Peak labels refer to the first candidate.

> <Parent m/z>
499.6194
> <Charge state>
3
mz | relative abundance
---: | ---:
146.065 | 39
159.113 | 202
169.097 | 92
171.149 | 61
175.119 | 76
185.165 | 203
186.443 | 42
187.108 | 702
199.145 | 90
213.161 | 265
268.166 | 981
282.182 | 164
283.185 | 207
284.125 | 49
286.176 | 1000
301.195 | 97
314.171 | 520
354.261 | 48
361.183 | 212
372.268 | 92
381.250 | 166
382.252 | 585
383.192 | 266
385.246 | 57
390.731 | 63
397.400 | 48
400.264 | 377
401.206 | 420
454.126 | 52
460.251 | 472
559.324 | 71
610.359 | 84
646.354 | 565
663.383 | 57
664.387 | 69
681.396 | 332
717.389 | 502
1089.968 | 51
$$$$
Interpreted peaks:
| m/z | ion |
|---|---|
| 175.119 | y1 +R |
| 361.183 | y3 +GE |
| 460.251 | y4 +V |
| 559.324 | y5 +V |
| 646.354 | y6 +S |
| 717.389 | y7 +A |
| 610.359 | b6 |
| 681.396 | b7 +A |
| 663.383 | b7-H2O |
| 268.166 | internal SVV-H2O |
| 282.182 | internal LPA |
| 286.176 | internal SVV |
Matches:
1) QSLLPAAVASVVGER (99%)
Chemical formula: C65H113N19O21
Calculated mass: 1495.8358 Da
Precursor mass error: +0.4 ppm
Share of listed intensity explained: 48%
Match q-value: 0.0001
Taxon: Trichoplusia ni
Residues the ladder does not order: Q1-A6, G13-E14

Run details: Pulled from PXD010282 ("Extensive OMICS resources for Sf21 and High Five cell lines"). Species in the dataset: Spodoptera frugiperda and Trichoplusia ni. Recorded for this sample: strain: High Five; material: cells; extract: tryptic peptides, high pH reversed-phase prefractionated; method: MaxQuant Andromeda peak list, HCD FTMS. The protein sample was treated with trypsin for digestion. The peak lists were processed by MaxQuant, which moves fragments of known charge to their 1+ m/z.